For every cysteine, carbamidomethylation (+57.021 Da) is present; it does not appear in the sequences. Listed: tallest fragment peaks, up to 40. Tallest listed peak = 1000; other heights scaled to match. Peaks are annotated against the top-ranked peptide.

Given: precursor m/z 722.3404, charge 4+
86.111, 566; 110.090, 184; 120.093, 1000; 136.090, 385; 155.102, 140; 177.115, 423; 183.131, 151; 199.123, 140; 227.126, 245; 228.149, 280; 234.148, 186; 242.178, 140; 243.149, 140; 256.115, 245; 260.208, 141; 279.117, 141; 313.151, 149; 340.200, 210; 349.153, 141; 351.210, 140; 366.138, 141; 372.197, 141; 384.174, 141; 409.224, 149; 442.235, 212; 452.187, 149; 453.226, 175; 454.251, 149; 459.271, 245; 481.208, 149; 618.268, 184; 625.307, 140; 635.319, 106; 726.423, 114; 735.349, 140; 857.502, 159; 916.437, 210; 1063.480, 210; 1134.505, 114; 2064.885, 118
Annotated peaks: 242.178: y2-H2O | 313.151: y5^2+ | 453.226: b4 | 625.307: y5 | 735.349: y6-H2O | 916.437: y7 | 1063.480: y8 | 1134.505: y9
Shortlist:
- GFFTPELNESALNGFQAFYQSYDLK 60%
- something else 40%
Measured neutral mass: 2885.332 Da

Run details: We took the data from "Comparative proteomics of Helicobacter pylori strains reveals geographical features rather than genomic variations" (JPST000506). Sample conditions: organism: Helicobacter pylori. Proteins were digested with trypsin.